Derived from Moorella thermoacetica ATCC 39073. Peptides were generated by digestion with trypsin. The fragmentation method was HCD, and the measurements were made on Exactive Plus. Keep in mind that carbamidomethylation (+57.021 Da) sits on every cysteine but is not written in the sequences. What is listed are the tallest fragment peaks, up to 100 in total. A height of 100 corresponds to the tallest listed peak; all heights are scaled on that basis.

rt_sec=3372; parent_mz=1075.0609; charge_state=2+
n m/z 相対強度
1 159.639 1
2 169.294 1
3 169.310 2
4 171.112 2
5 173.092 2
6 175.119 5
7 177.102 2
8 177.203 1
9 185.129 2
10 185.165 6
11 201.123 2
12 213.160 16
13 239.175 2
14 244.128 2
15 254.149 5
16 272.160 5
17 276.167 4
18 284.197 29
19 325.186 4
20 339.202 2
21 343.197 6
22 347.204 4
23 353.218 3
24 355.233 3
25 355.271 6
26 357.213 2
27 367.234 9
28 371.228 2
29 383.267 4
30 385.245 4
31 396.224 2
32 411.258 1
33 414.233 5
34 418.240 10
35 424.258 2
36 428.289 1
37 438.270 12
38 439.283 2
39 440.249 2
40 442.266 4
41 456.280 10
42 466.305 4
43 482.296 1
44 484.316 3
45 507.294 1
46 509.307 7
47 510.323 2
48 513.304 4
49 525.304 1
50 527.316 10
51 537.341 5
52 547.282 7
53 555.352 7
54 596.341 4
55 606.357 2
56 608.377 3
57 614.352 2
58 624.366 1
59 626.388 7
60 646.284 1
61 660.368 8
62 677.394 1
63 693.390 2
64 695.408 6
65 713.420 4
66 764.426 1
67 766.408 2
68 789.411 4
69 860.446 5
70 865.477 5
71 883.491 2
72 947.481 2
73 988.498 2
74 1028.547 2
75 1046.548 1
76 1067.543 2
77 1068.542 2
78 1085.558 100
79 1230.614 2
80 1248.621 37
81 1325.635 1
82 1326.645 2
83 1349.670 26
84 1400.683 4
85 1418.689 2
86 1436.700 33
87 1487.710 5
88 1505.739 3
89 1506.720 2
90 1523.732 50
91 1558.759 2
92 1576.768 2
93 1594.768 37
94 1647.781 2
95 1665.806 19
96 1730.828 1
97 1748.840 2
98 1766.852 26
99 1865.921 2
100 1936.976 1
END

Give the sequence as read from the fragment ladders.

The precursor m/z of 1075.0609 at charge 2+ translates to a neutral mass of 2148.107 Da.

y series, read from the C-terminus, starting from water plus a proton (19.018):
y1 175.119: +156.101 = R
y2 276.167: +101.048 = T
y3 347.204: +71.037 = A
y4 418.240: +71.036 = A
y5 547.282: +129.042 = E
y6 660.368: +113.086 = L/I
y7 789.411: +129.043 = E
y8 860.446: +71.035 = A
y9 988.498: +128.052 = Q
y10 1085.558: +97.060 = P
y11 1248.621: +163.063 = Y
y12 1349.670: +101.049 = T
y13 1436.700: +87.030 = S
y14 1523.732: +87.032 = S
y15 1594.768: +71.036 = A
y16 1665.806: +71.038 = A
y17 1766.852: +101.046 = T
y18 1865.921: +99.069 = V
y19 1936.976: +71.055 = A
Difference between MH+ and the last y ion: 212.14 = a gap that could be L/I + V

In the b series, reading runs from the N-terminus and begins at a proton (1.007):
b2 213.160: +212.153 = a gap that could be L/I + V
b3 284.197: +71.037 = A
b4 383.267: +99.070 = V
b5 484.316: +101.049 = T
b6 555.352: +71.036 = A
b7 626.388: +71.036 = A
b8 713.420: +87.032 = S

Together the steps give <gap 212.153>AVTAASSTYPQAELEAATR, with each open stretch written as its mass. Read L as L or I.

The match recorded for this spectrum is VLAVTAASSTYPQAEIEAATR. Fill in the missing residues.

The gap of 212.153 is VL, calculated 212.152.
The peptide's calculated mass is 2148.106 Da.

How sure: 99%
Explained peaks:
175.119: y1
276.167: y2
347.204: y3
418.240: y4
547.282: y5
660.368: y6
789.411: y7
860.446: y8
988.498: y9
1085.558: y10
1248.621: y11
1349.670: y12
1436.700: y13
1523.732: y14
1594.768: y15
1665.806: y16
1766.852: y17
1865.921: y18
1936.976: y19
213.160: b2
284.197: b3
383.267: b4
484.316: b5
555.352: b6
626.388: b7
713.420: b8
1067.543: y10-18
1230.614: y11-18
1418.689: y13-18
1576.768: y15-18
1748.840: y17-18
466.305: b5-18
537.341: b6-18
608.377: b7-18
695.408: b8-18
883.491: b10-18
1046.548: b11-18
185.165: a2
355.271: a4
171.112: int AV
173.092: int TA
185.129: int LA
201.123: int VT
244.128: int TAA
254.149: int AVT-18
272.160: int AVT
343.197: int AVTA
385.245: int LAVT